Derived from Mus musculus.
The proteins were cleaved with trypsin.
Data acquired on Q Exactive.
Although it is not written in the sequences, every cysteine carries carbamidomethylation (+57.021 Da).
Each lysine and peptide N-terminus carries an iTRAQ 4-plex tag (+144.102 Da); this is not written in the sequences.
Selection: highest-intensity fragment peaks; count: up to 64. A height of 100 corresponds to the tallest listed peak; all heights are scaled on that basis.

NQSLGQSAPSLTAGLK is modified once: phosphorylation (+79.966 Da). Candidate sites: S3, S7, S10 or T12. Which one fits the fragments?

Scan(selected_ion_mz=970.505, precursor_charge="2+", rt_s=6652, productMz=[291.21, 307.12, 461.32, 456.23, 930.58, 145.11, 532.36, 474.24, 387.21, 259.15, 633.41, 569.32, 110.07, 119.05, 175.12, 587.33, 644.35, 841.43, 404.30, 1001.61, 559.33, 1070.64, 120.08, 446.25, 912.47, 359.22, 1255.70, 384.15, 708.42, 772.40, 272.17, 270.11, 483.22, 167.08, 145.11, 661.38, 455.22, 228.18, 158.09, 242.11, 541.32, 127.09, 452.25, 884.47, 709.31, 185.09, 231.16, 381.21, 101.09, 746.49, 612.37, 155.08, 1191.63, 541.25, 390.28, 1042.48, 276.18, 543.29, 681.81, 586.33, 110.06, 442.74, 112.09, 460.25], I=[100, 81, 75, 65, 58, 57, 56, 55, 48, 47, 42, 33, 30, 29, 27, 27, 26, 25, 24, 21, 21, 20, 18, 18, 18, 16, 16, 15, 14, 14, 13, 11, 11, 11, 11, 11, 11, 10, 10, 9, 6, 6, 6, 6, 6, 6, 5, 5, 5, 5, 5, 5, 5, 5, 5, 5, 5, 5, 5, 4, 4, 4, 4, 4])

The evidence from y8 at 930.58 and y9 at 1001.61 fits S7 and not S10. Judged by b3 at 474.24, b4 at 587.33 and b5 at 644.35, the fit is to S7 and not to S3. S7 fits y5 at 633.41, y8 at 930.58 and y9 at 1001.61; the alternative, T12, fails to. The modified residue is S7: NQSLGQS[Phospho]APSLTAGLK.

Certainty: almost certain
Peak identities: 291.21 = y1, 461.32 = y3, 456.23 = b3-H2O, 930.58 = y8, 145.11 = intact tag, 532.36 = y4, 474.24 = b3, 387.21 = b2, 259.15 = b1, 633.41 = y5, 569.32 = b4-H2O, 587.33 = b4, 644.35 = b5, 841.43 = y15²⁺, 404.30 = y2, 1001.61 = y9, 559.33 = a4, 1070.64 = y10-H3PO4, 446.25 = a3, 912.47 = b8-H3PO4, 359.22 = a2, 1255.70 = y12-H3PO4, 772.40 = b6, 167.08 = int PS-H2O, 185.09 = int PS, 231.16 = a1, 746.49 = y6